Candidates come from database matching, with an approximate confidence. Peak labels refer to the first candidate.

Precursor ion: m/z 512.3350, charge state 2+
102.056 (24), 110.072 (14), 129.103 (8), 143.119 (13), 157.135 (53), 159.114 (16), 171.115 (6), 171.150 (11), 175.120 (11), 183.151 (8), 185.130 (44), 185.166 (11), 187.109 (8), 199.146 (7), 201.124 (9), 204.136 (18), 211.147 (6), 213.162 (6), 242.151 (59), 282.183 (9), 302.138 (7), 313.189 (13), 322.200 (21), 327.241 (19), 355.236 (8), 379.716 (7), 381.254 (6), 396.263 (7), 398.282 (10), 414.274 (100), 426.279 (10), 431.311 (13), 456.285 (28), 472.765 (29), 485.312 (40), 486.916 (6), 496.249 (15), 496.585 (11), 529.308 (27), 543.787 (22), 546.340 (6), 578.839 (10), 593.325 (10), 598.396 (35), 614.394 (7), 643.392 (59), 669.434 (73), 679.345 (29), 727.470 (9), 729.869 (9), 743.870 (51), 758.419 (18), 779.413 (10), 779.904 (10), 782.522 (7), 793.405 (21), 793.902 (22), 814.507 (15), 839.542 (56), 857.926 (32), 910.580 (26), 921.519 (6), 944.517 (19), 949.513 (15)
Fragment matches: y1-H2O 129.103, int GL-CO 143.119, a2 157.135, int GL 171.115, int PI-CO 183.151, b2 185.130, y2-NH3 187.109, y2 204.136, int PI 211.147, b3 242.151, int LAP 282.183, int AGLA 313.189, a4 327.241, b4 355.236, y4-H2O 396.263, y4 414.274, y5 485.312, y6 598.396, y7 669.434, y8 782.522, y9 839.542, y10 910.580
Call: LAGLALAPIGK 99%
PTMs: none | Monoisotopic mass: 1022.6488 Da | Share of listed intensity explained: 47% | Bonds covered: 8 of 10 | Residues the ladder does not order: P8-I9, G10-K11

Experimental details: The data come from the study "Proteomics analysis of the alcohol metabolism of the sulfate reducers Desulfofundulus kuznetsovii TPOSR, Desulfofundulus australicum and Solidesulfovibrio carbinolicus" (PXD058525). Proteins were digested with trypsin. Mass spectrometer: Orbitrap Exploris 480. Fragmentation method: HCD.